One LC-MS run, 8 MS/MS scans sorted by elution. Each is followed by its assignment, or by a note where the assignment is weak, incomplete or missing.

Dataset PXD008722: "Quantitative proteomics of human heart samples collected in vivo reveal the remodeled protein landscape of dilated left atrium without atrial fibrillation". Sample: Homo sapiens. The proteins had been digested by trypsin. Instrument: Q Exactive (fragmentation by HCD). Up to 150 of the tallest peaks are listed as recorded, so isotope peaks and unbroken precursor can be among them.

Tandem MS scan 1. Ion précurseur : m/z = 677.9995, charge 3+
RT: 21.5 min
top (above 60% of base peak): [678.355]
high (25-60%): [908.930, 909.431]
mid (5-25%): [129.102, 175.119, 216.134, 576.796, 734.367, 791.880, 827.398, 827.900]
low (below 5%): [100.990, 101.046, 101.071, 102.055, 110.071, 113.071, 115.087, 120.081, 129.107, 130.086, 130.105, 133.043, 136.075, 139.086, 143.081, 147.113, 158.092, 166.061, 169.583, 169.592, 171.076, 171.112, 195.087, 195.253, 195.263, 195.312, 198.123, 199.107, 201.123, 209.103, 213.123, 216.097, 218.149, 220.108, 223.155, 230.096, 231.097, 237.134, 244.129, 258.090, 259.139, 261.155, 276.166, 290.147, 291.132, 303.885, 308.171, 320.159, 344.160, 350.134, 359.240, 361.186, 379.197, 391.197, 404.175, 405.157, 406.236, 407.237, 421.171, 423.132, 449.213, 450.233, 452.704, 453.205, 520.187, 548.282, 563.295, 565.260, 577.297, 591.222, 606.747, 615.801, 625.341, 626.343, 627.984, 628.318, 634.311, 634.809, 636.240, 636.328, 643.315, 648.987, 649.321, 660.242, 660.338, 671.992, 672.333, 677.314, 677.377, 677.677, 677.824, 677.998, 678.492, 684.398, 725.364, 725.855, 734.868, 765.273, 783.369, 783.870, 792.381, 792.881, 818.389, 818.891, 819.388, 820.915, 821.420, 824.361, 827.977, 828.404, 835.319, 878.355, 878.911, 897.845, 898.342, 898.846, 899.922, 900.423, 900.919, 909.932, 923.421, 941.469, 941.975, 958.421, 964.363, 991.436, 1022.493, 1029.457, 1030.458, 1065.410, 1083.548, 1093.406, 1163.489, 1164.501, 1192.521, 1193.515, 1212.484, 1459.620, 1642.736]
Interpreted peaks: y1 175.119, y3 359.240, y5 625.341, y10(2+) 576.796, y11(2+) 634.311, y13(2+) 734.367, y14(2+) 791.880, y15(2+) 827.398, y16(2+) 908.930, y17(3+) 648.987, b2 216.134, b3 379.197, b4 450.233, b5 565.260, y1-NH3 158.092, y13-H2O(2+) 725.364, y13-NH3(2+) 725.855, y14-NH3(2+) 783.369, y15-H2O(2+) 818.389, y15-NH3(2+) 818.891, y16-H2O(2+) 899.922, y16-NH3(2+) 900.423, b2-H2O 198.123, b2-NH3 199.107, b3-H2O 361.186, b6-H2O 660.338, p-H2O(3+) 671.992, p(3+) 677.998, int AA-CO 115.087, int AA 143.081, int LS 201.123, int YAD 350.134, imm E 102.055, imm H 110.071, imm Y 136.075, y10(2+) iso1 577.297, y5 iso1 626.343, y11(2+) iso1 634.809, y17(3+) iso1 649.321, y13(2+) iso1 734.868, y14-NH3(2+) iso1 783.870, y14(2+) iso1 792.381, y14(2+) iso2 792.881, y15-NH3(2+) iso1 819.388, y15(2+) iso1 827.900, y15(2+) iso2 828.404, y16-NH3(2+) iso1 900.919, y16(2+) iso1 909.431, y16(2+) iso2 909.932
Best candidate: SKYADLSDAANRN[Deamidated]HEALR
Estimated confidence: fair, 80%
Other possibilities: SKYADLSDAAN[Deamidated]RNHEALR (speculative, 15%)
Too few site-determining ions to place the modification firmly.
Protein's organism: Homo sapiens

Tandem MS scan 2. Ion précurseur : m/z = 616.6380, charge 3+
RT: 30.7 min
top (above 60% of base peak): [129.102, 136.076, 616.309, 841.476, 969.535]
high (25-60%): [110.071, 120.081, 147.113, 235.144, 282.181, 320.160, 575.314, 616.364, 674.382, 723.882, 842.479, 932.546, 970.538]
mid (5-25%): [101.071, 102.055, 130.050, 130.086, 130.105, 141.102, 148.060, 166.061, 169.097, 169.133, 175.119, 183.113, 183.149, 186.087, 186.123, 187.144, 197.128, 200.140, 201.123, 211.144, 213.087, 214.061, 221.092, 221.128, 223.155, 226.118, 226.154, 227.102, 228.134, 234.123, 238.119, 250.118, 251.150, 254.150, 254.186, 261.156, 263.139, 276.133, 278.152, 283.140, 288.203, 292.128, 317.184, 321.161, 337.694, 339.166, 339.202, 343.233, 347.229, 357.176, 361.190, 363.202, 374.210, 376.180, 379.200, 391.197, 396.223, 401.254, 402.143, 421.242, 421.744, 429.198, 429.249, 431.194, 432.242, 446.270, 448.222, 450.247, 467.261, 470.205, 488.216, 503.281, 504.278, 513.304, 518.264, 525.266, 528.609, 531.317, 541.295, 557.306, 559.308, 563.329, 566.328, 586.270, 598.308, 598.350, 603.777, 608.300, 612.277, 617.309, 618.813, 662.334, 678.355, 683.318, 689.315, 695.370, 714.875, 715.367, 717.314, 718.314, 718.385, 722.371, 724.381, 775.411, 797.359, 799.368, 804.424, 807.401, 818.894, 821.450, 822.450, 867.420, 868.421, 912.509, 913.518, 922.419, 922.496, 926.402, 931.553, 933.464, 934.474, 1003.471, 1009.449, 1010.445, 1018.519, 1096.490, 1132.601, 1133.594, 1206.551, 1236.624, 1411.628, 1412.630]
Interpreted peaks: y1 147.113, y2 261.156, y3 376.180, y4 504.278, y5 575.314, y6 674.382, y6(2+) 337.694, y7 821.450, y8 922.496, y11 1236.624, y11(2+) 618.813, y13(2+) 723.882, y14(3+) 528.609, b3 402.143, b5 612.277, b6 683.318, b7 797.359, b8 926.402, y1-H2O 129.102, y1-NH3 130.086, y5-H2O 557.306, y7-NH3 804.424, y13-H2O(2+) 714.875, y13-NH3(2+) 715.367, int PLA 282.181, int PLAN 396.223, int PLANE 525.266, imm E 102.055, imm H 110.071, imm F 120.081, y1-H2O iso1 130.105, y13(2+) iso1 724.381, y7 iso1 822.450
Best candidate: C[Trioxidation]LHPLANETFVAKDNK
Estimated confidence: good, 85%
Other possibilities: n/a
PTMs: trioxidation on C1; Precursor mass error: +2.1 ppm; Protein's organism: Homo sapiens

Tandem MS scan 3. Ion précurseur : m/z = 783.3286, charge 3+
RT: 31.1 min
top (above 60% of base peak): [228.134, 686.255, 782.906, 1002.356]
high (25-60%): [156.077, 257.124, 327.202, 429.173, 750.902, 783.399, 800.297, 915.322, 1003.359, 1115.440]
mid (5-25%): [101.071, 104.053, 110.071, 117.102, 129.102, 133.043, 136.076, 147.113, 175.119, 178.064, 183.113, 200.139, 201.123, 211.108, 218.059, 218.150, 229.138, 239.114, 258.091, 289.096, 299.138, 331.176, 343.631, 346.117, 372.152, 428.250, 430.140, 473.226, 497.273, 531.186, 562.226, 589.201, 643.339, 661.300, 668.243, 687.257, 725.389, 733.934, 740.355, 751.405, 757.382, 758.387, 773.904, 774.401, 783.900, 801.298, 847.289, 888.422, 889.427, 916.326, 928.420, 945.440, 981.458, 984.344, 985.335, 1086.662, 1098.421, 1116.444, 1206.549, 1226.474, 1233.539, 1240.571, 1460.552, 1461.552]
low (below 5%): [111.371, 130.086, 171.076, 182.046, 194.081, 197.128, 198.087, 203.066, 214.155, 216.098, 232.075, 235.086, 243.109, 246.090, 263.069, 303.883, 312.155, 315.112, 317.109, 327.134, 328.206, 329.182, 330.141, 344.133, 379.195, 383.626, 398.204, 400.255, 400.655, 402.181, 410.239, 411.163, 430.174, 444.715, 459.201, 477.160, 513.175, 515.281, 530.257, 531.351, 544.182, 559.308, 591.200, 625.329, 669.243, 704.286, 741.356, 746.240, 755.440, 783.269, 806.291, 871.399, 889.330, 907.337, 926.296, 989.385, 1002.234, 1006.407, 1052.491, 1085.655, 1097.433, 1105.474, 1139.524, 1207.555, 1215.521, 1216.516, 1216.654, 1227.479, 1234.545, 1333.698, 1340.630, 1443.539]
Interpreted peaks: y1 156.077, y2 257.124, y3 372.152, y4 429.173, y5 589.201, y6 686.255, y6(2+) 343.631, y7 800.297, y7(2+) 400.655, y8 915.322, y9 1002.356, y10 1115.440, y13 1460.552, b2 228.134, b3 327.202, b4 428.250, b5 515.281, b6 643.339, b7 757.382, b8 888.422, b9 945.440, b10 1105.474, b11 1233.539, y2-H2O 239.114, y3-NH3(2+) 178.064, y4-H2O 411.163, y6-H2O 668.243, y9-H2O 984.344, y9-NH3 985.335, y10-H2O 1097.433, y10-NH3 1098.421, y11-NH3 1226.474, b2-NH3 211.108, b4-H2O 410.239, b5-H2O 497.273, b6-H2O 625.329, b7-NH3 740.355, b8-NH3 871.399, b9-NH3 928.420, b11-H2O 1215.521, b11-NH3 1216.516, a2 200.139, a4 400.255, int VT-H2O 183.113, int SQ-H2O 198.087, int VT 201.123, int SD 203.066, int SQ 216.098, int GC[Carbamidomethyl] 218.059, int QN 243.109, int NM 246.090, int PC[Carbamidomethyl] 258.091, int C[Carbamidomethyl]Q 289.096, int PC[Carbamidomethyl]G 315.112, int SDN 317.109, int QVT 329.182, int SQN 330.141, int GC[Carbamidomethyl]Q 346.117, int C[Carbamidomethyl]QI 402.181, int PC[Carbamidomethyl]GN[Deamidated] 430.140, int GC[Carbamidomethyl]QI 459.201, int MGC[Carbamidomethyl]Q 477.160, int PC[Carbamidomethyl]GN[Deamidated]T 531.186, imm Q 101.071, imm M 104.053, imm H 110.071, imm C(cam) 133.043, b2 iso1 229.138, b3 iso1 328.206, y6(2+) iso1 344.133, y4 iso1 430.174, y6-H2O iso1 669.243, y6 iso1 687.257, b7-NH3 iso1 741.356, b7 iso1 758.387, y7 iso1 801.298, b8 iso1 889.427, y8 iso1 916.326, y9 iso1 1003.359, y10 iso1 1116.444, y11-NH3 iso1 1227.479, b11 iso1 1234.545, y13 iso1 1461.552
Best candidate: VQVTSQNMGC[Carbamidomethyl]QISDNPC[Carbamidomethyl]GN[Deamidated]TH
Estimated confidence: firm, 99%
Other possibilities: n/a
PTMs: carbamidomethylation on C10, carbamidomethylation on C17 and deamidation on N19; Precursor mass error: +0.5 ppm; Protein's organism: Homo sapiens

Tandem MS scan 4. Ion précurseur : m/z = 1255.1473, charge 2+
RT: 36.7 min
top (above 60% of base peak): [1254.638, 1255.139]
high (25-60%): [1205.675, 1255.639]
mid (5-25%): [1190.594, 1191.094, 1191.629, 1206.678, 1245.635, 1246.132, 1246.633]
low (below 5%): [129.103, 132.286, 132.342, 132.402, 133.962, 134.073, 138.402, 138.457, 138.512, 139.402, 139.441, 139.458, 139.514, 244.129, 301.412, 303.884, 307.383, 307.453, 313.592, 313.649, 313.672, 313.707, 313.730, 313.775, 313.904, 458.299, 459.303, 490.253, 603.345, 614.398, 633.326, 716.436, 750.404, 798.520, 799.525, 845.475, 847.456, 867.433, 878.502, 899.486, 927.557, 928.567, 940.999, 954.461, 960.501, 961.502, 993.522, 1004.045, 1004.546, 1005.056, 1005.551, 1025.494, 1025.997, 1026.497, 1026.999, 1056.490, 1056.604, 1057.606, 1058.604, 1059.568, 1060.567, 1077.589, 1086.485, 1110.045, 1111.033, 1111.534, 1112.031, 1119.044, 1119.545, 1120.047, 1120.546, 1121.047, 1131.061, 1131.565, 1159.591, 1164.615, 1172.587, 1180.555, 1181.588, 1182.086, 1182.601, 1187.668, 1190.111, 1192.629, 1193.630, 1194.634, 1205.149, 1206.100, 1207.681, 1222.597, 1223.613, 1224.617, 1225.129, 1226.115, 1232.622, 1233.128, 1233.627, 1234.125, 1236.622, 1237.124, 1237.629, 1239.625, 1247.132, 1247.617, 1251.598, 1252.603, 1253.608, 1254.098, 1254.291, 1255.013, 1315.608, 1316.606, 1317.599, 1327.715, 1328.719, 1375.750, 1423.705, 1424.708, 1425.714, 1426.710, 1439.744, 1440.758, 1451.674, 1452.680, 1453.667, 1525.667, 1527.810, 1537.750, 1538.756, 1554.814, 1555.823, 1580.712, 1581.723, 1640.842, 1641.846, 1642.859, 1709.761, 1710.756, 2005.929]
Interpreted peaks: y4 458.299, y5 614.398, y7 798.520, y8 927.557, y9 1056.604, y12 1327.715, y15 1640.842, y18(2+) 1004.045, b7 867.433, b8 954.461, b10 1180.555, b13 1451.674, b14 1580.712, b15 1709.761, b18(2+) 1025.494, y1-H2O 129.103, y13-NH3 1439.744, y19-H2O(2+) 1059.568, b21-NH3(2+) 1172.587, p-NH3(2+) 1245.635, y4 iso1 459.303, y7 iso1 799.525, y8 iso1 928.567, y18(2+) iso1 1004.546, y18(2+) iso2 1005.056, y18(2+) iso3 1005.551, b18(2+) iso1 1025.997, b18(2+) iso2 1026.497, b18(2+) iso3 1026.999, y9 iso1 1057.606, y9 iso2 1058.604, p-NH3(2+) iso1 1246.132, p-NH3(2+) iso2 1246.633, p-NH3(2+) iso3 1247.132, y12 iso1 1328.719, y13-NH3 iso1 1440.758, b13 iso1 1452.680, b14 iso1 1581.723, y15 iso1 1641.846, y15 iso2 1642.859, b15 iso1 1710.756
Best candidate: ENQEPLRSPEVGDEEALRPLTK via the M+2 peak
Estimated confidence: good, 90%
Other possibilities: n/a
PTMs: none; Protein's organism: Homo sapiens

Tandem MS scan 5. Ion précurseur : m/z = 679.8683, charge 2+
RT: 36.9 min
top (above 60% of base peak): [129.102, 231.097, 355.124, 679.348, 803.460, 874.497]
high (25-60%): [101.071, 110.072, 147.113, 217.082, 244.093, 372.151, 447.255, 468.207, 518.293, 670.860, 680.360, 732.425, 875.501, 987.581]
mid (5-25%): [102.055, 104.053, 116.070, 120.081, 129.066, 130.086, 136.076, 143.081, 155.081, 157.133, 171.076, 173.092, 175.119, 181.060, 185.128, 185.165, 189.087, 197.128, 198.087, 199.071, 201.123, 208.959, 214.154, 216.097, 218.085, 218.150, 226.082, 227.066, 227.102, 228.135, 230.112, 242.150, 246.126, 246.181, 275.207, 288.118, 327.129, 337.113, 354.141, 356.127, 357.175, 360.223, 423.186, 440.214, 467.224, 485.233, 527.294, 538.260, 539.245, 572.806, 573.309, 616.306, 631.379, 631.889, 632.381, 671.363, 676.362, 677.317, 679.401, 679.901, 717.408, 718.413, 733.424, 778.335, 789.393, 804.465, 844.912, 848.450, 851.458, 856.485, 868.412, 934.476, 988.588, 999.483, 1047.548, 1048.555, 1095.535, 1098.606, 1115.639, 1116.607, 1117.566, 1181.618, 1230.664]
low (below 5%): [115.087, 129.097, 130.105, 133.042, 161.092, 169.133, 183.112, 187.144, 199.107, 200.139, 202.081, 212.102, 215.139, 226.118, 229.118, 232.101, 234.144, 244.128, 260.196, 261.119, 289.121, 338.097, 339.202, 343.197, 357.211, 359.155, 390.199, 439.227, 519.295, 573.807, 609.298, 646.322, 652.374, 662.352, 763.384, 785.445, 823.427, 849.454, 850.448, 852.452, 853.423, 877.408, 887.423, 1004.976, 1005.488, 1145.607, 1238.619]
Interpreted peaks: y1 147.113, y2 246.181, y3 360.223, y4 447.255, y5 518.293, y6 631.379, y7 732.425, y8 803.460, y9 874.497, y10 987.581, y11 1115.639, y12 1230.664, b2 244.093, b3 372.151, b4 485.233, y1-H2O 129.102, y1-NH3 130.086, y3-NH3 343.197, y8-H2O 785.445, y9-H2O 856.485, y11-NH3 1098.606, b2-H2O 226.082, b2-NH3 227.066, b3-H2O 354.141, b3-NH3 355.124, b4-H2O 467.224, b4-NH3 468.207, b5-H2O 538.260, b5-NH3 539.245, b6-H2O 609.298, b8-H2O 823.427, b11-H2O 1095.535, a1 101.071, a2 216.097, p-H2O(2+) 670.860, int AA-CO 115.087, int AA 143.081, int AT-H2O 155.081, int LA-CO 157.133, int AT 173.092, int LA 185.128, int TL-CO 187.144, int TL-H2O 197.128, int SN 202.081, int QL-CO 214.154, int TL 215.139, int AAT-H2O 226.118, int QL 242.150, int AAT 244.128, int N[Deamidated]QL 357.175, int LAAT 357.211, y1-H2O iso1 130.105, b3-NH3 iso1 356.127, y5 iso1 519.295, y6 iso1 632.381, p-H2O(2+) iso1 671.363, y7 iso1 733.424, y8 iso1 804.465, y9 iso1 875.501, y10 iso1 988.588
Best candidate: QN[Deamidated]QLAATLASNVK
Estimated confidence: firm, 98%
Other possibilities: n/a
PTMs: deamidation on N2; Precursor mass error: +1.4 ppm; Protein's organism: Homo sapiens

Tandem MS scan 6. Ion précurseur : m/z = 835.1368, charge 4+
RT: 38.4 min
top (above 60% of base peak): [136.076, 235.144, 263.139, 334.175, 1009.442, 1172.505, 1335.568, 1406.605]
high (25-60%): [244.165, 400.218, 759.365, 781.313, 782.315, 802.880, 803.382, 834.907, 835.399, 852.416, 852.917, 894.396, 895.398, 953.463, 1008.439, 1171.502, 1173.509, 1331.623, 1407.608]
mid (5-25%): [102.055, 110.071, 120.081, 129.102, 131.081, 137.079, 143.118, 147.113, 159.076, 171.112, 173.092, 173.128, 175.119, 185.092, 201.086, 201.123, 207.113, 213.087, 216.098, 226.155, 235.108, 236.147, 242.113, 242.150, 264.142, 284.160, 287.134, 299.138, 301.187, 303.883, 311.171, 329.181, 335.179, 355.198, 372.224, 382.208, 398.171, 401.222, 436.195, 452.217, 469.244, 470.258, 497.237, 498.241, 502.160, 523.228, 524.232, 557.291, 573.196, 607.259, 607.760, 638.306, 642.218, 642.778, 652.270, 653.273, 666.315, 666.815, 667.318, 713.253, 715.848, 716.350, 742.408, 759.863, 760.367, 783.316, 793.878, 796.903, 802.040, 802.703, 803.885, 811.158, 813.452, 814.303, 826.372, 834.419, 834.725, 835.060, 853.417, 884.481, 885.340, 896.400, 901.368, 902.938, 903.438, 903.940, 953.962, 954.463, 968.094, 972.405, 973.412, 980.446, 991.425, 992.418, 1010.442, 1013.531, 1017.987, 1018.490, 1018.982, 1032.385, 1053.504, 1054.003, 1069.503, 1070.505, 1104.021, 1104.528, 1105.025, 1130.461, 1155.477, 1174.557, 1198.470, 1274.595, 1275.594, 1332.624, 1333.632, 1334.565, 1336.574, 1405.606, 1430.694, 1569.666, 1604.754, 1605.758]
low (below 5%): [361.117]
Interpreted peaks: y1 147.113, y2 244.165, y4 470.258, y5 557.291, y7 742.408, y8 813.452, y9 884.481, y10 1013.531, y12 1274.595, y13 1331.623, y13(2+) 666.315, y14 1430.694, y14(2+) 715.848, y15(2+) 759.365, y16 1604.754, y16(2+) 802.880, y17(2+) 852.416, y18(2+) 902.938, y19(2+) 953.463, y20(2+) 1017.987, y21(2+) 1053.504, y22(2+) 1104.021, b2 159.076, b3 216.098, b4 329.181, b5 400.218, b9 901.368, b10 972.405, y1-H2O 129.102, y2-H2O 226.155, y3-H2O 355.198, y16-H2O(2+) 793.878, y24-NH3(2+) 1174.557, b4-H2O 311.171, b5-H2O 382.208, a2 131.081, a4 301.187, a5 372.224, int AGL 242.150, int C[Carbamidomethyl]EA 361.117, int PDC[Carbamidomethyl]E 502.160, int PDC[Carbamidomethyl]EA 573.196, imm E 102.055, b5 iso1 401.222, y13(2+) iso1 666.815, y13(2+) iso2 667.318, y14(2+) iso1 716.350, y15(2+) iso1 759.863, y15(2+) iso2 760.367, y16(2+) iso1 803.382, y16(2+) iso2 803.885, y17(2+) iso1 852.917, y17(2+) iso2 853.417, y18(2+) iso1 903.438, y18(2+) iso2 903.940, y19(2+) iso1 953.962, y19(2+) iso2 954.463, b10 iso1 973.412, y20(2+) iso1 1018.490, y21(2+) iso1 1054.003, y22(2+) iso1 1104.528, y22(2+) iso2 1105.025, y12 iso1 1275.594, y13 iso1 1332.624, y13 iso2 1333.632, y16 iso1 1605.758
Best candidate: SAGLAPDC[Carbamidomethyl]EASATAETTVSSVGTC[Carbamidomethyl]EAAGKSPEPK via the M+1 peak
Estimated confidence: firm, 99%
Other possibilities: n/a
PTMs: carbamidomethylation on C8 and carbamidomethylation on C24; Protein's organism: Homo sapiens

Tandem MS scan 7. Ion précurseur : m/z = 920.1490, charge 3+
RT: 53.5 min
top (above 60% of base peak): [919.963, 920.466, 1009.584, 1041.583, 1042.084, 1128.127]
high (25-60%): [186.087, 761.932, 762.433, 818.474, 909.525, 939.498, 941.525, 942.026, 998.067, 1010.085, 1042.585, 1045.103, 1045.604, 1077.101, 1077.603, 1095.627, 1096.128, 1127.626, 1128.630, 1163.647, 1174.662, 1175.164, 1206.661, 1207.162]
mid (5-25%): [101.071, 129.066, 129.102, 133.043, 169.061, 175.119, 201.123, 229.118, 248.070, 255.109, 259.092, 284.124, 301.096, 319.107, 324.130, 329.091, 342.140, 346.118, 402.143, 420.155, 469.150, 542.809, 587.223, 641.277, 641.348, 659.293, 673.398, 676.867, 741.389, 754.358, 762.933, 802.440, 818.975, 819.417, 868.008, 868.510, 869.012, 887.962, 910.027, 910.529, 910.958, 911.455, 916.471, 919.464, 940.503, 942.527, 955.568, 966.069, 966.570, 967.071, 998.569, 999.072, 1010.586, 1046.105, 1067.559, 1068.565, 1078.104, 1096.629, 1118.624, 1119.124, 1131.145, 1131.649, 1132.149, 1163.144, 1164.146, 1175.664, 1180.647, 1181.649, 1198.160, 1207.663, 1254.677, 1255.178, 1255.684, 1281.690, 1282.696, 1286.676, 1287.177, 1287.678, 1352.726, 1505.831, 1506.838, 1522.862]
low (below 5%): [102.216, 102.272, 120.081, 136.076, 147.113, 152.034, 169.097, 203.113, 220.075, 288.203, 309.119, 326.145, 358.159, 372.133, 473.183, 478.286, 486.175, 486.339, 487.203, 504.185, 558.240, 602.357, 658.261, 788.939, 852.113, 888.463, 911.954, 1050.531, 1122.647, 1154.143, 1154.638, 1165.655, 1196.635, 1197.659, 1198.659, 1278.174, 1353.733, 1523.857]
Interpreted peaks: y1 175.119, y2 288.203, y4 486.339, y8 955.568, y8(2+) 478.286, y9(2+) 542.809, y13 1522.862, y13(2+) 761.932, y14(2+) 818.474, y15(2+) 868.008, y16(2+) 941.525, y17(2+) 998.067, y18(2+) 1041.583, y19(2+) 1077.101, y20(2+) 1127.626, y21(2+) 1163.144, y22(2+) 1206.661, y23(2+) 1286.676, b2 186.087, b3 346.118, b5 504.185, y10-NH3 1196.635, y13-NH3 1505.831, y16-CH4SO(2+) 909.525, y17-CH4SO(2+) 966.069, y18-CH4SO(2+) 1009.584, y19-CH4SO(2+) 1045.103, y20-CH4SO(2+) 1095.627, y20-H2O(2+) 1118.624, y21-CH4SO(2+) 1131.145, y21-H2O(2+) 1154.143, y22-CH4SO(2+) 1174.662, y22-H2O(2+) 1197.659, y23-CH4SO(2+) 1254.677, b2-NH3 169.061, b3-NH3 329.091, b5-H2O 486.175, b6-H2O 587.223, b7-H2O 658.261, int SL 201.123, int C[Carbamidomethyl]S-CO 220.075, int VE 229.118, int C[Carbamidomethyl]S 248.070, int EE 259.092, int C[Carbamidomethyl]SA-H2O 301.096, int C[Carbamidomethyl]SA 319.107, int VEE 358.159, int C[Carbamidomethyl]SAT 420.155, imm Q 101.071, imm C(cam) 133.043, y13(2+) iso1 762.433, y13(2+) iso2 762.933, y14(2+) iso1 818.975, y15(2+) iso1 868.510, y15(2+) iso2 869.012, y16-CH4SO(2+) iso1 910.027, y16-CH4SO(2+) iso2 910.529, y16(2+) iso1 942.026, y16(2+) iso2 942.527, y17-CH4SO(2+) iso1 966.570, y17-CH4SO(2+) iso2 967.071, y17(2+) iso1 998.569, y17(2+) iso2 999.072, y18-CH4SO(2+) iso1 1010.085, y18-CH4SO(2+) iso2 1010.586, y18(2+) iso1 1042.084, y18(2+) iso2 1042.585, y19-CH4SO(2+) iso1 1045.604, y19-CH4SO(2+) iso2 1046.105, y19(2+) iso1 1077.603, y19(2+) iso2 1078.104, y20-CH4SO(2+) iso1 1096.128, y20-CH4SO(2+) iso2 1096.629, y20-H2O(2+) iso1 1119.124, y20(2+) iso1 1128.127, y20(2+) iso2 1128.630, y21-CH4SO(2+) iso1 1131.649, y21-CH4SO(2+) iso2 1132.149, y21-H2O(2+) iso1 1154.638, y21(2+) iso1 1163.647, y21(2+) iso2 1164.146, y22-CH4SO(2+) iso1 1175.164, y22-CH4SO(2+) iso2 1175.664, y22-H2O(2+) iso1 1198.160, y22-H2O(2+) iso2 1198.659, y22(2+) iso1 1207.162, y22(2+) iso2 1207.663, y23-CH4SO(2+) iso1 1255.178, y23-CH4SO(2+) iso2 1255.684, y23(2+) iso1 1287.177, y23(2+) iso2 1287.678, y13-NH3 iso1 1506.838, y13 iso1 1523.857
Best candidate: GQC[Carbamidomethyl]SATASLM[Oxidation]VLPLVEEPSREVVLR via the M+1 peak
Estimated confidence: firm, 99%
Other possibilities: n/a
PTMs: carbamidomethylation on C3 and oxidation on M10; Protein's organism: Homo sapiens

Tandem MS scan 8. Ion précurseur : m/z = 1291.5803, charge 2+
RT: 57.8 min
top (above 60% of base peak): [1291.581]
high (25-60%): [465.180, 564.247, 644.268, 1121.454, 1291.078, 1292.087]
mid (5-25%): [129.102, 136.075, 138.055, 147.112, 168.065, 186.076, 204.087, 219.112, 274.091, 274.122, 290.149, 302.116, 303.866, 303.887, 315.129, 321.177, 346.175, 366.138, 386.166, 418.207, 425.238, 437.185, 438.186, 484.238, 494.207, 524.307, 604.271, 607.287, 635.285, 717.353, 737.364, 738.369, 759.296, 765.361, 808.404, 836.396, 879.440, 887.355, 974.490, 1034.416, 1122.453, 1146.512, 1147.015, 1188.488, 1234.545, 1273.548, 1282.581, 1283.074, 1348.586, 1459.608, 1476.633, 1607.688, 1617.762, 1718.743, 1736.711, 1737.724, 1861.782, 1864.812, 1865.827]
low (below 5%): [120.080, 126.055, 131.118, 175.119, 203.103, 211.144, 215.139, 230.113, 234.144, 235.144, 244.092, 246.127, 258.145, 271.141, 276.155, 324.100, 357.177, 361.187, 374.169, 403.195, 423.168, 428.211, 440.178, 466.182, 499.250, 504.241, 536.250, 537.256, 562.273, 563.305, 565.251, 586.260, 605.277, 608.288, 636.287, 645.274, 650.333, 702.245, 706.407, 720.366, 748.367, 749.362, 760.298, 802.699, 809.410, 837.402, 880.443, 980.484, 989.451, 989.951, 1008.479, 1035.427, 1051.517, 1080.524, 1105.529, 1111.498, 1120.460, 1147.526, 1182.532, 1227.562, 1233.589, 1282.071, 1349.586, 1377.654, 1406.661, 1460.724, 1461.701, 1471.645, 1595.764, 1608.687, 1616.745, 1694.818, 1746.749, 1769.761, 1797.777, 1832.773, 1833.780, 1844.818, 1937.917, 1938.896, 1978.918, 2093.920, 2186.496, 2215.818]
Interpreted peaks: y1 147.112, y2 234.144, y3 321.177, y4 484.238, y5 644.268, y6 759.296, y7 887.355, y8 1034.416, y9 1121.454, y10 1234.545, y11 1348.586, y12 1476.633, y13 1607.688, y14 1736.711, y15 1864.812, y16(2+) 989.451, y20(2+) 1146.512, b2 219.112, b3 290.149, b4 361.187, b5 418.207, b7 604.271, b8 717.353, b10 974.490, b11 1105.529, b12 1233.589, b14 1460.724, b16 1694.818, b18 1937.917, y1-H2O 129.102, y12-NH3 1459.608, b7-H2O 586.260, p-H2O(2+) 1282.071, p-NH3(2+) 1282.581, p(2+) 1291.078, int QD 244.092, int KE 258.145, int AAGA 271.141, int AGAD 315.129, int C[Carbamidomethyl]Y 324.100, int GADI 357.177, imm F 120.080, imm Y 136.075, b7 iso1 605.277, y5 iso1 645.274, y6 iso1 760.298, y16(2+) iso1 989.951, y8 iso1 1035.427, y9 iso1 1122.453, y20(2+) iso1 1147.015, y20(2+) iso2 1147.526, p-NH3(2+) iso1 1283.074, p(2+) iso1 1291.581, p(2+) iso2 1292.087, y11 iso1 1349.586, y13 iso1 1608.687, y14 iso1 1737.724, y15 iso1 1865.827
Best candidate: AFAAGADIKEMQNLSFQDC[Carbamidomethyl]YSSK via the M+1 peak
Estimated confidence: good, 90%
Other possibilities: n/a
PTMs: carbamidomethylation on C19; Protein's organism: Homo sapiens